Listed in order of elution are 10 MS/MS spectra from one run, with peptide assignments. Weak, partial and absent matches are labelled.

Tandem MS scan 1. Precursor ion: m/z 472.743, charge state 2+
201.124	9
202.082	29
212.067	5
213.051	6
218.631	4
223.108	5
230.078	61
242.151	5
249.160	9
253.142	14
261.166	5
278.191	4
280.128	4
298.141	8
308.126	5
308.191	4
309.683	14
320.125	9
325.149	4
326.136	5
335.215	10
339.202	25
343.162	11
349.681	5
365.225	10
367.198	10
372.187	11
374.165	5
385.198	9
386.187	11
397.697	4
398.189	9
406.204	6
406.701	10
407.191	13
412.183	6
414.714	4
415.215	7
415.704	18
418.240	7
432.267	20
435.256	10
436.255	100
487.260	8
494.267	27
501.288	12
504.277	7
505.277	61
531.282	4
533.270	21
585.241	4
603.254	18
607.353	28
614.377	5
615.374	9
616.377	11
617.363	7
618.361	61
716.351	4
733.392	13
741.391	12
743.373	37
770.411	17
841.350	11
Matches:
* SSYLESPR(+6.02) | 0.90
Mods: a heavy SILAC label on R8
Residues the ladder does not order: P7-R8
Fragment annotation: 607.353 -> y5, 494.267 -> y4, 770.411 -> y6, 365.225 -> y3, 320.125 -> b3-H2O, 261.166 -> y2-NH3, 278.191 -> y2

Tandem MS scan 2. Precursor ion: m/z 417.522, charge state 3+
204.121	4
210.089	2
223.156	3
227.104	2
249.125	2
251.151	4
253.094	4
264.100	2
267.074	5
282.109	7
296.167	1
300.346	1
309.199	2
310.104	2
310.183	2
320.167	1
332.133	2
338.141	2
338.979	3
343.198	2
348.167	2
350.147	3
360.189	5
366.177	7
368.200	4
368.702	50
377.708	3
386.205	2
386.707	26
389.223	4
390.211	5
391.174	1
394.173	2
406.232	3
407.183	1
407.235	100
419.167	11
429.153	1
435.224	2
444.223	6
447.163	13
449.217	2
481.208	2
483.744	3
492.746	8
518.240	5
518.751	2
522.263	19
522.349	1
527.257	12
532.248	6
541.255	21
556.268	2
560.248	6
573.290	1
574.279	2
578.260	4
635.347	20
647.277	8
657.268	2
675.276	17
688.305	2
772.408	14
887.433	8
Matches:
* VS(+79.97)PDHLDPER(+6.02) | 0.99
Mods: phosphorylation on S2 and a heavy SILAC label on R10
Residues the ladder does not order: V1-S2, E9-R10
Fragment annotation: 407.235 -> y3, 386.707 -> y6^2, 635.347 -> y5, 522.263 -> y4, 772.408 -> y6, 527.257 -> y9-H3PO4^2, 492.746 -> y8^2, 887.433 -> y7, 366.177 -> int DHL, 444.223 -> y7^2, 518.240 -> b5-H3PO4, 267.074 -> b2, 390.211 -> y3-NH3, 204.121 -> y3^2, 251.151 -> int HL, 578.260 -> int PDHLD, 389.223 -> y3-H2O, 253.094 -> int DH, 350.147 -> int PDH, 223.156 -> int HL-CO, 483.744 -> y8-H2O^2, 481.208 -> int DHLD, 310.183 -> y2, 227.104 -> int PE

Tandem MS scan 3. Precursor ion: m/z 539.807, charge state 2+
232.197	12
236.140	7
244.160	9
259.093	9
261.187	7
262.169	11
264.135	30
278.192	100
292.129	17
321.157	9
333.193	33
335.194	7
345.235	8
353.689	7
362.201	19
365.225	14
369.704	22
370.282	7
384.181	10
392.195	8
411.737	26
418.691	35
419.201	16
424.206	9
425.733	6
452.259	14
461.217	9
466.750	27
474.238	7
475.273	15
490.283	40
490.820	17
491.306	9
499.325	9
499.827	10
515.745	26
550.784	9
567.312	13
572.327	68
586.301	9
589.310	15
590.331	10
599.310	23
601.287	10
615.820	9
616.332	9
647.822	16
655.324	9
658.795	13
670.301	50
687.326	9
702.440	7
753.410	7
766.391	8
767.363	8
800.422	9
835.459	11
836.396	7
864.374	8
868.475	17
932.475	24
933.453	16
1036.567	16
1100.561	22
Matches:
* LR(+6.02)S(+79.97)PFLQK(+4.03) | 0.65
* another sequence or form | 0.35
Fragment annotation: 670.301 -> b5-NH3, 490.820 -> p-H3PO4^2, 262.169 -> y2-NH3, 687.326 -> b5, 800.422 -> b6, 345.235 -> b3-H3PO4, 392.195 -> b6-NH3^2, 261.187 -> y2-H2O, 702.440 -> b6-H3PO4

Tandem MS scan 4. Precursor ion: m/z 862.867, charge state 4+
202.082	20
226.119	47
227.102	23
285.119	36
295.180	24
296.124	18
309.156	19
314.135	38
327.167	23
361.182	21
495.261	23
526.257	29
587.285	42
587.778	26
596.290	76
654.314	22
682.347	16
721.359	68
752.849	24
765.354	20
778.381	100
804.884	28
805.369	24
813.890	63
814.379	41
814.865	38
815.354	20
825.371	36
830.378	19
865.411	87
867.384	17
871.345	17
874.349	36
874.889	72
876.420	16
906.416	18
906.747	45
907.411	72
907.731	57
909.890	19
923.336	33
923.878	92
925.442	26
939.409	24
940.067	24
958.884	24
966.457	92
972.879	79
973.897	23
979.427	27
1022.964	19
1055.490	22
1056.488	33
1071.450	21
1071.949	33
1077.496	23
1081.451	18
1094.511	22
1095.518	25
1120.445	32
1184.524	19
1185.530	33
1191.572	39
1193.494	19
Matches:
* R(+6.02)S(+79.97)S(+79.97)EEVDGQHPAQEEVPESPQTSGPEAENR(+6.02) | 0.90
Mods: a heavy SILAC label on R1, phosphorylation on S2, phosphorylation on S3 and a heavy SILAC label on R30
Residues the ladder does not order: R1-E15, P17-S19, P25-E26, A27-E28, N29-R30
Fragment annotation: 778.381 -> y7, 923.878 -> b16-H3PO4^2, 966.457 -> y9, 865.411 -> y8, 972.879 -> b16^2, 596.290 -> y11^2, 721.359 -> y6, 226.119 -> int PQ, 587.285 -> y11-H2O^2, 1191.572 -> y11, 314.135 -> int PES, 874.349 -> b15-H3PO4^2, 923.336 -> b15^2, 1120.445 -> b19-H2O^2, 587.778 -> y11-NH3^2, 1095.518 -> y10 M+1, 295.180 -> y2, 752.849 -> y14^2, 495.261 -> y4, 327.167 -> int PQT, 1077.496 -> y10-NH3, 227.102 -> int PE, 1094.511 -> y10, 654.314 -> int PAQEEV, 361.182 -> y6^2, 309.156 -> int PQT-H2O, 296.124 -> int PES-H2O

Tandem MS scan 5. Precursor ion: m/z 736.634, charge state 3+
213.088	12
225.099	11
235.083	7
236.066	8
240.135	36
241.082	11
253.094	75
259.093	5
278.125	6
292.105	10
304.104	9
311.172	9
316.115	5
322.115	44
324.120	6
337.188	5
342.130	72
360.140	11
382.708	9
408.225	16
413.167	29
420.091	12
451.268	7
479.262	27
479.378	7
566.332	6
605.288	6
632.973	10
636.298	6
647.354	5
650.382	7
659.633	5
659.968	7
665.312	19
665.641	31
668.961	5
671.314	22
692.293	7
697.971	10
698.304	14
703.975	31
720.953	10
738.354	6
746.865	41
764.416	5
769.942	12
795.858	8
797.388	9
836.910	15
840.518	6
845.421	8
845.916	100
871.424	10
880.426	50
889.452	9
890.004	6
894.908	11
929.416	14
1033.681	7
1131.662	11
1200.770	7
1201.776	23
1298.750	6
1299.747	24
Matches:
* DHS(+79.97)PTPSVFNS(+79.97)DEER(+6.02)YR(+6.02) | 0.80
* DHS(+79.97)PTPS(+79.97)VFNSDEER(+6.02)YR(+6.02) | 0.10
These differ only in where the modification sits.
Fragment annotation, assuming the first: 845.916 -> y14-H3PO4^2, 253.094 -> b2, 322.115 -> b3-H3PO4, 746.865 -> y12-H3PO4^2, 703.975 -> p-H3PO4^3, 929.416 -> y15-H3PO4^2, 420.091 -> b3, 894.908 -> y14^2, 225.099 -> a2, 382.708 -> y5^2, 797.388 -> y13-H3PO4^2, 795.858 -> y12^2, 235.083 -> b2-H2O, 605.288 -> y9-H3PO4^2, 764.416 -> y5

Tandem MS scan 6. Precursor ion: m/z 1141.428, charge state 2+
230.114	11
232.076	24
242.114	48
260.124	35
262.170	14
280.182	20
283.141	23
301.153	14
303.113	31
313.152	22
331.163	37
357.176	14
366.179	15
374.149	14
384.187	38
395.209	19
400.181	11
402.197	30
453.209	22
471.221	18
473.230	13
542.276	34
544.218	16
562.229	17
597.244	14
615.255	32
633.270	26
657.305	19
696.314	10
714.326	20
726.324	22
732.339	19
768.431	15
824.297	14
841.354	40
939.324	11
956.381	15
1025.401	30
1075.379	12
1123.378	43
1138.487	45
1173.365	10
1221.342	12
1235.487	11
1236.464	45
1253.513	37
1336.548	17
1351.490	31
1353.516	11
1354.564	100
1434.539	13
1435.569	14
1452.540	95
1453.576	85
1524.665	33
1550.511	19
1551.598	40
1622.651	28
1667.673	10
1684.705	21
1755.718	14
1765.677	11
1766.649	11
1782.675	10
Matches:
* TSAAAC(+57.02)AVTDLS(+79.97)DDS(+79.97)DFDEK(+4.03) | 0.99
Mods: carbamidomethylation on C6, phosphorylation on S12, phosphorylation on S15 and a SILAC label on K20
Residues the ladder does not order: T1-A3, T9-L11, S12-D13, E19-K20
Fragment annotation: 1452.540 -> y12-H3PO4, 242.114 -> b3-H2O, 1236.464 -> y10-H3PO4, 1123.378 -> y9-H3PO4, 1551.598 -> y13-H3PO4, 841.354 -> y7-H3PO4, 384.187 -> b5-H2O, 331.163 -> b4, 260.124 -> b3, 542.276 -> y4, 615.255 -> b7-H2O, 1351.490 -> y11-H3PO4, 303.113 -> int AAC(+57.02), 402.197 -> b5, 1622.651 -> y14-H3PO4, 633.270 -> b7, 232.076 -> int AC(+57.02), 726.324 -> y6-H3PO4, 313.152 -> b4-H2O, 714.326 -> b8-H2O, 280.182 -> y2, 1550.511 -> y12, 657.305 -> y5, 732.339 -> b8, 395.209 -> y3, 562.229 -> b6, 544.218 -> b6-H2O, 956.381 -> y8-H3PO4, 262.170 -> y2-H2O, 374.149 -> int AAAC(+57.02), 824.297 -> y6, 301.153 -> int SAAA, 1221.342 -> y9, 939.324 -> y7, 230.114 -> int SAA, 1782.675 -> y15-H3PO4

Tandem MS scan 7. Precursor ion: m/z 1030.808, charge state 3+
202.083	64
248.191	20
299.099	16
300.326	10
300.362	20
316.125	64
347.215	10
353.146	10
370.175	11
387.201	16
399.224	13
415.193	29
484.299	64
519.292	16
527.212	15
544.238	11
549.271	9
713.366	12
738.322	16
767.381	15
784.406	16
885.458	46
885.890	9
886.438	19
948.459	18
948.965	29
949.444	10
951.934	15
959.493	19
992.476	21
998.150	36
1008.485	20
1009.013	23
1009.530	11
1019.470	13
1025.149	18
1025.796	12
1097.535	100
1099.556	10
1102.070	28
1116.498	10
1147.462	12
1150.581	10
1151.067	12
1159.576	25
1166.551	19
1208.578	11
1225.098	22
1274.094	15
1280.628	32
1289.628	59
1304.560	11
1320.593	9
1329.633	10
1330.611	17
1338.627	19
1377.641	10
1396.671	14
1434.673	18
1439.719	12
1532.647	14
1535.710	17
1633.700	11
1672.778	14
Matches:
* SNNVEMDWVLK(+4.03)HTGPNS(+79.97)PDTANDGFVR(+6.02) | 0.99
Mods: a SILAC label on K11, phosphorylation on S17 and a heavy SILAC label on R27
Residues the ladder does not order: S1-N2, W8-V9, P15-S17, P18-D19, N22-D23, G24-R27
Fragment annotation: 1097.535 -> y10, 316.125 -> b3, 484.299 -> y4, 202.083 -> b2, 1289.628 -> y23-H3PO4^2, 885.458 -> y8, 998.150 -> p-H3PO4^3, 415.193 -> b4, 948.965 -> b17-H3PO4^2 M+1, 1102.070 -> y20-H3PO4^2, 1159.576 -> y21-H3PO4^2, 1225.098 -> y22-H3PO4^2, 1008.485 -> y18^2, 1166.551 -> y11-H3PO4, 1338.627 -> y23^2, 959.493 -> y18-H3PO4^2, 1434.673 -> y14-H3PO4, 1025.149 -> p-NH3^3, 948.459 -> b17-H3PO4^2, 1535.710 -> y15-H3PO4, 299.099 -> b3-NH3, 784.406 -> y7, 738.322 -> y13^2, 387.201 -> a4, 767.381 -> y7-NH3, 1274.094 -> y22^2, 951.934 -> y17^2, 527.212 -> b5-NH3, 1532.647 -> y14, 1672.778 -> y16-H3PO4, 713.366 -> y6, 1151.067 -> y20^2, 1439.719 -> b12-H2O, 544.238 -> b5, 1633.700 -> y15, 1208.578 -> y21^2, 370.175 -> int TGPN, 1377.641 -> y13-H3PO4, 549.271 -> y10^2, 885.890 -> y16^2

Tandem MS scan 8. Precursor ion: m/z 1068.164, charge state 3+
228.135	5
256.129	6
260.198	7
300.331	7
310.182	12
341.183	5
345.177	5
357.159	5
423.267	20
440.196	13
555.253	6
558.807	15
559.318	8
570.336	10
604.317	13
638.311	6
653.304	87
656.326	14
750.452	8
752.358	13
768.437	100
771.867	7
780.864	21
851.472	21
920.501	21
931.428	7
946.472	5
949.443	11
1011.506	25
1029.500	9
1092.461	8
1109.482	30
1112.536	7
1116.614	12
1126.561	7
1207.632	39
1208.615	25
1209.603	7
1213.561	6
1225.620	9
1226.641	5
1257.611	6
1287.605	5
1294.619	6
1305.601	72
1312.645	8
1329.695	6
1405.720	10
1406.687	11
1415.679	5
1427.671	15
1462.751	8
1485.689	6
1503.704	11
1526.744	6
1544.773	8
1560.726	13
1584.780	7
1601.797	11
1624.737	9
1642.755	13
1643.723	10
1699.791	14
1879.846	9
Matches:
* VSGTLDT(+79.97)PEK(+4.03)TVDSQGPTPVC(+57.02)T(+79.97)PTFLER(+6.02) | 0.80
* VS(+79.97)GTLDTPEK(+4.03)TVDSQGPTPVC(+57.02)T(+79.97)PTFLER(+6.02) | 0.10
* VSGT(+79.97)LDTPEK(+4.03)TVDSQGPTPVC(+57.02)T(+79.97)PTFLER(+6.02) | 0.05
These differ only in where the modification sits.
Fragment annotation, assuming the first: 768.437 -> y6, 653.304 -> y10^2, 1305.601 -> y10, 1207.632 -> y10-H3PO4, 1109.482 -> y8, 1011.506 -> y8-H3PO4, 851.472 -> y7-H3PO4, 780.864 -> y13^2, 423.267 -> y3, 1427.671 -> b13, 1699.791 -> b16, 656.326 -> b7-H3PO4, 1560.726 -> y13, 604.317 -> y10-H3PO4^2, 752.358 -> y12^2, 1642.755 -> b15, 310.182 -> y2, 949.443 -> y7, 1503.704 -> y12, 1601.797 -> b16-H3PO4, 1405.720 -> y12-H3PO4, 570.336 -> y4, 1879.846 -> b18-H2O, 1624.737 -> b15-H2O, 1544.773 -> b15-H3PO4, 1092.461 -> y8-NH3, 1312.645 -> b12, 1462.751 -> y13-H3PO4, 771.867 -> y13-H2O^2, 931.428 -> y7-H2O, 1112.536 -> b10, 256.129 -> int GPT, 1329.695 -> b13-H3PO4, 555.253 -> y8^2, 1294.619 -> b12-H2O, 1485.689 -> y12-H2O, 1213.561 -> b11, 946.472 -> y17-H3PO4^2, 357.159 -> int PVC(+57.02), 345.177 -> b4, 1287.605 -> y10-H2O

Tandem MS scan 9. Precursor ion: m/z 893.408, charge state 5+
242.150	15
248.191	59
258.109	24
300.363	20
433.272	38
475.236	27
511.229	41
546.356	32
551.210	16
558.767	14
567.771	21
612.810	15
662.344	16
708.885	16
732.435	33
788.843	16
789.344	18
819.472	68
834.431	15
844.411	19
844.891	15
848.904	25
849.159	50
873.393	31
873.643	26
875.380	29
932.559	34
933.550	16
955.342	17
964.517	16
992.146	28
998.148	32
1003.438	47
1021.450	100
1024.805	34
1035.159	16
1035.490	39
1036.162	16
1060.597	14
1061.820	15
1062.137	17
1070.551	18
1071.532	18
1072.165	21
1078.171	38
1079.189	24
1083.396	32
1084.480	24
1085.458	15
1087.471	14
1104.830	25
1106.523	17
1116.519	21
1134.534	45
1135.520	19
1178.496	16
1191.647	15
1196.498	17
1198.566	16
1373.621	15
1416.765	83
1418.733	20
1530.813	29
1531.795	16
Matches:
* ENSR(+6.02)PMGDQIQEPESEHGS(+79.97)EPDFLHNPQMQISWLGQPK(+4.03) | 0.45
* ENSR(+6.02)PMGDQIQEPES(+79.97)EHGSEPDFLHNPQMQISWLGQPK(+4.03) | 0.40
* another sequence or form | 0.15
These differ only in where the modification sits.
Fragment annotation, assuming the first: 1021.450 -> b9, 1416.765 -> y12, 819.472 -> y7, 248.191 -> y2, 1003.438 -> b9-H2O, 1134.534 -> b10, 511.229 -> b9^2, 433.272 -> y4, 1024.805 -> y26^3, 932.559 -> y8, 732.435 -> y6, 546.356 -> y5, 1530.813 -> y13, 875.380 -> b8-H2O, 475.236 -> b4-H2O, 258.109 -> int QE, 1116.519 -> b10-H2O, 567.771 -> b10^2, 1070.551 -> y18^2, 964.517 -> y16^2, 708.885 -> y12^2, 1373.621 -> b12-H2O, 834.431 -> y14^2, 1191.647 -> y10, 242.150 -> int QI, 558.767 -> b10-H2O^2

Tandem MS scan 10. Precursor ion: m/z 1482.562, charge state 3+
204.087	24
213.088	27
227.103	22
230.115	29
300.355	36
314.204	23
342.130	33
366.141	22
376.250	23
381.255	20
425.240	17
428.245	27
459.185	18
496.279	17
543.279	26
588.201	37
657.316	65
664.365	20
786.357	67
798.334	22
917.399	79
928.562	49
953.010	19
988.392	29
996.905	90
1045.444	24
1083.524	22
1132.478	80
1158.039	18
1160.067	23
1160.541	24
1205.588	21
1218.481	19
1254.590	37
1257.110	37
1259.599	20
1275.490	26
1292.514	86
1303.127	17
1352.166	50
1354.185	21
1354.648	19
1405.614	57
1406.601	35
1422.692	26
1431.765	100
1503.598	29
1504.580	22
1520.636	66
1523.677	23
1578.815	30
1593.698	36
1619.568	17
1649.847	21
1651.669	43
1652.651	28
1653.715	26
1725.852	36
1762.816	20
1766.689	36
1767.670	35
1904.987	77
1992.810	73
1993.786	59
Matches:
* EGEPDS(+79.97)S(+79.97)SDAEEDNLFLTQNDPEDMDLC(+57.02)SQMENDNYK(+4.03) | 0.20
* EGEPDSS(+79.97)S(+79.97)DAEEDNLFLTQNDPEDMDLC(+57.02)SQMENDNYK(+4.03) | 0.20
* EGEPDS(+79.97)SS(+79.97)DAEEDNLFLTQNDPEDMDLC(+57.02)SQMENDNYK(+4.03) | 0.20
* EGEPDSS(+79.97)SDAEEDNLFLT(+79.97)QNDPEDMDLC(+57.02)SQMENDNYK(+4.03) | 0.10
* another sequence or form | 0.30
These differ only in where the modification sits.
Fragment annotation, assuming the first: 996.905 -> y16^2, 1292.514 -> y10, 1132.478 -> y9, 917.399 -> y7, 1992.810 -> y16, 786.357 -> y6, 1520.636 -> y12, 657.316 -> y5, 1405.614 -> y11, 1651.669 -> y13, 588.201 -> int PEDMD, 1766.689 -> y14, 342.130 -> int EPD, 988.392 -> y16-NH3^2, 1503.598 -> y12-NH3, 230.115 -> int TQ, 428.245 -> y3, 213.088 -> int PD, 1275.490 -> y10-NH3, 543.279 -> y4, 1045.444 -> y8, 314.204 -> y2, 227.103 -> int EP, 459.185 -> int TQND

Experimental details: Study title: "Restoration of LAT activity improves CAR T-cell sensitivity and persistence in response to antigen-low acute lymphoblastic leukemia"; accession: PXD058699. Organism: Homo sapiens. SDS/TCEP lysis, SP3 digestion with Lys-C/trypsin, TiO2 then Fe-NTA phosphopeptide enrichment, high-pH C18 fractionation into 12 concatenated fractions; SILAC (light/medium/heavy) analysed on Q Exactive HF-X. Recorded for this sample: strain: Jurkat (CD22BBz CAR clone) co-incubated with NALM6; material: cells; time: 15 min co-incubation; extract: phosphopeptides (TiO2 and Fe-NTA enrichment); fraction: high pH fraction 6. The peptides come from proteins digested with trypsin. MS2 spectra: HCD, acquired on Q Exactive HF-X.